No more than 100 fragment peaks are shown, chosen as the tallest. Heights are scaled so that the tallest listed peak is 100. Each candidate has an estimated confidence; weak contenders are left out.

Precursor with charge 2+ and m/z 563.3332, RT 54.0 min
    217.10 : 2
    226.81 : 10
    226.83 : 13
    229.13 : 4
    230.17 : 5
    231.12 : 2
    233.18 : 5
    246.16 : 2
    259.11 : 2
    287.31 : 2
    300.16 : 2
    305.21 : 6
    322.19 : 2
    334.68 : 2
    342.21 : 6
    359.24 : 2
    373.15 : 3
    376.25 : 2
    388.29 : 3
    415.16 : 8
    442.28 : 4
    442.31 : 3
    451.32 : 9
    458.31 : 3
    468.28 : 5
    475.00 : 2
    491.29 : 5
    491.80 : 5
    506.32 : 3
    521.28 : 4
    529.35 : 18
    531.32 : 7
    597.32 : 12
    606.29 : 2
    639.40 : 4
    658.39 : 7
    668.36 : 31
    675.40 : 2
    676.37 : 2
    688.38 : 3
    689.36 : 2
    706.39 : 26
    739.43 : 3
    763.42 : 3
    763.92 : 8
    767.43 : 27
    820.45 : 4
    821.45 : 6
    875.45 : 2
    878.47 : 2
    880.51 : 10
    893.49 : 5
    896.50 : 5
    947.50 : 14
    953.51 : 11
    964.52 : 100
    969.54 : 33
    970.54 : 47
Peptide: [+304.2071]-YEAVLAR
How sure: firm
Alternative assignments: nothing close
Mods: a TMTpro tag on the N-terminus; Chemical formula: C45[13C]7H85N11[15N]2O14; Monoisotopic mass: 1124.6514 Da; Mass error: +0.4 ppm; Backbone bonds with an ion: 5 of 6; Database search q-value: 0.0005; Protein's organism: Bdellovibrio bacteriovorus; Measured neutral mass: 1124.652 Da; Order not fixed by the main ion series: A6-R7
Ions assigned: [(229.13, "y2-NH3"), (246.16, "y2"), (300.16, "int EAV"), (305.21, "intact tag"), (342.21, "y3-NH3"), (359.24, "y3"), (458.31, "y4"), (468.28, "b1"), (529.35, "y5"), (597.32, "b2"), (658.39, "y6"), (668.36, "b3"), (739.43, "a4"), (767.43, "b4"), (880.51, "b5")]

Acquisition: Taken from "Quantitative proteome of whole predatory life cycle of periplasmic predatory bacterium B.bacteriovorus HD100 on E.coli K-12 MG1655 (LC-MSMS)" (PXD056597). Origin (species): Bdellovibrio bacteriovorus HD100. Sample conditions: strain: HD100 and K-12 MG1655; material: cell pellet; genotype: wild type; medium: Ca/HEPES buffer. The protein sample was treated with trypsin for digestion. Acquisition was done on Orbitrap Fusion Lumos.